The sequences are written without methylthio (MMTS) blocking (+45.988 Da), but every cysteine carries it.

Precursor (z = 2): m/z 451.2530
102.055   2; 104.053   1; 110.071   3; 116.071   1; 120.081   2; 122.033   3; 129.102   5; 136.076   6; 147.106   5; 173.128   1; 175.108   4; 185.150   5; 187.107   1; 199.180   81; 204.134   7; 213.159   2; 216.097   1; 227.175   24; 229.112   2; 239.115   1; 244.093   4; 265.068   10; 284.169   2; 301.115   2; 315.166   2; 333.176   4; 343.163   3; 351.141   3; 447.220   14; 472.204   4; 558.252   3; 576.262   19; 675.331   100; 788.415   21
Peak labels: y2 +GK at 204.13, y3 +E at 333.18, y4 +N at 447.22, y5 +E at 576.26, y6 +V at 675.33, y7 +I at 788.42, b2 +II at 227.18, y1-H2O at 129.10, y2-NH3 at 187.11, y3-H2O at 315.17, y5-H2O at 558.25, a2 at 199.18, IV internal at 213.16, EN-CO internal at 216.10, EN internal at 244.09, NEG internal at 301.12, VEN internal at 343.16, VENE internal at 472.20, Imm-E at 102.06
Possible peptides:
1. IIVENEGK (very high, 99%)
Modifications: none
Calculated monoisotopic mass: 900.4916 Da
Bond coverage: 6 of 7
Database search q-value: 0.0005
Protein match: Cullin family profile domain-containing protein (POCTA_138.1.T0160050, A0A8S1STQ5)
Neutral mass: 900.491 Da

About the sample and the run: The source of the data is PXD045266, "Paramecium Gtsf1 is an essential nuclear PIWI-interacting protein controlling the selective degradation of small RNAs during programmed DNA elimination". Sample: Paramecium triaurelia. Experimental condition: strain: 51; material: whole cells; time: about 1.5 h before onset of autogamy; extract: anti-FLAG immunoprecipitation. Enzymatic digestion was performed using trypsin. Acquisition instrument: LTQ Orbitrap Elite.